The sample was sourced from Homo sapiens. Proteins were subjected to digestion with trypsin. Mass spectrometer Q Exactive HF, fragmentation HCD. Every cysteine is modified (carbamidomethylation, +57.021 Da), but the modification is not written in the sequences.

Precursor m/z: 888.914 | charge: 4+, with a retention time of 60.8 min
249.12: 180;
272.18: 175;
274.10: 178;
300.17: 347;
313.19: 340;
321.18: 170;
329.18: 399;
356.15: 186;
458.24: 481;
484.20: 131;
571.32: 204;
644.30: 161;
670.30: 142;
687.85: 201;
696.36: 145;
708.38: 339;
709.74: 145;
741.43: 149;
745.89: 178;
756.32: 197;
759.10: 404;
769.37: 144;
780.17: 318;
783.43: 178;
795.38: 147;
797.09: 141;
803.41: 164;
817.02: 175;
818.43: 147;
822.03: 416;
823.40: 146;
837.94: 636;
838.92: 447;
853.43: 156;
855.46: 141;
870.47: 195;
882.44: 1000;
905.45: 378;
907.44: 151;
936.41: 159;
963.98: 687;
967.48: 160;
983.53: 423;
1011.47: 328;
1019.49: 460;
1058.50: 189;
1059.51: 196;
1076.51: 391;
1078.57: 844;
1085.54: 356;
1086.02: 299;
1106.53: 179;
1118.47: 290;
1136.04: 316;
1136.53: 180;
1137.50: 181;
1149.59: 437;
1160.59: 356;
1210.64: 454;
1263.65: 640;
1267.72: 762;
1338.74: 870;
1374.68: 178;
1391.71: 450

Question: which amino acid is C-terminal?
Lysine (K)

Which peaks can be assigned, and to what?
  321.18 y3
  458.24 y4
  571.32 y5
  708.38 y6
  1078.57 y9
  1149.59 y10
  1263.65 y11
  1391.71 y12
  696.36 y12++
  745.89 y13++
  803.41 y14++
  838.92 y15++
  882.44 y16++
  963.98 y17++
  300.17 b2
  644.30 b5
  936.41 b7
  818.43 y7-H2O
  1374.68 y12-NH3
  687.85 y12-NH3++
  1019.49 y18-NH3++
  1076.51 y19-NH3++
  1118.47 b9-H2O
  272.18 a2
  249.12 int. FT
  274.10 int. SAD

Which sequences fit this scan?
LWTDQYEEAFTNQYSADVQNALEQHLHSSK [0.99]

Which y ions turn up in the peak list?
y3, y4, y5, y6, y9, y10, y11, y12, y13, y14, y15, y16 and y17.

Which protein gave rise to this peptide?
Histone-lysine N-methyltransferase SETD5 (SETD5, Q9C0A6), residues 212 to 241.

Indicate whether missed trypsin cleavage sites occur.
Count: 0.